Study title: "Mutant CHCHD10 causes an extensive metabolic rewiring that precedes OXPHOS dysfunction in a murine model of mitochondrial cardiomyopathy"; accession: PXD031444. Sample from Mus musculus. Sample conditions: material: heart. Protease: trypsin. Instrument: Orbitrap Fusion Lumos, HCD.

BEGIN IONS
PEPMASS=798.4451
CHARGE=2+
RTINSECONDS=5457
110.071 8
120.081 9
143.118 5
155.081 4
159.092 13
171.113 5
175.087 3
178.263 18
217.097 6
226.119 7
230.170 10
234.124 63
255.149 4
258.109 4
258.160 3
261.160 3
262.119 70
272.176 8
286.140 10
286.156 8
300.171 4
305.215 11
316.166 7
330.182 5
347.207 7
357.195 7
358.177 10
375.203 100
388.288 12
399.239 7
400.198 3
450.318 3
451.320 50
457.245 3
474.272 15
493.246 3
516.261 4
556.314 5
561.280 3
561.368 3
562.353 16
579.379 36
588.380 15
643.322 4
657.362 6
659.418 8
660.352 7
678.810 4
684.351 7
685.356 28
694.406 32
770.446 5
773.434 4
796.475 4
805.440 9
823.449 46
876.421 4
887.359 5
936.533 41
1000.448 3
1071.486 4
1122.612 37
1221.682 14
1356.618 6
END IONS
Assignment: NFIVWLEDQK[TMTpro]
Estimated confidence: 99%
PTMs: a TMTpro tag on K10
Elemental formula: C69[13C]7H115N15[15N]2O20
Theoretical neutral mass: 1594.8680 Da
Error: +4.8 ppm
Share of listed intensity explained: 74%
Bonds covered: 8 of 9
Protein match: RNA transcription, translation and transport factor protein (RTRAF, Q9CQE8)
Protein's organism: Mus musculus
Ion assignments:
ion	m/z
b3	375.203
b2	262.119
a2	234.124
y1	451.320
y4	823.449
y5	936.533
y6	1122.612
y2	579.379
y3	694.406
y2-NH3	562.353
b4	474.272
y7	1221.682
immonium W	159.092
tag ion	305.215
b3-NH3	358.177
y4-H2O	805.440
immonium F	120.081
internal VW	286.156
internal WL-CO	272.176
internal IVW	399.239
b3-H2O	357.195
b5	660.352
a3	347.207
b6	773.434
internal WL	300.171
b5-NH3	643.322
internal VW-CO	258.160
internal FI	261.160
b4-NH3	457.245
y2-H2O	561.368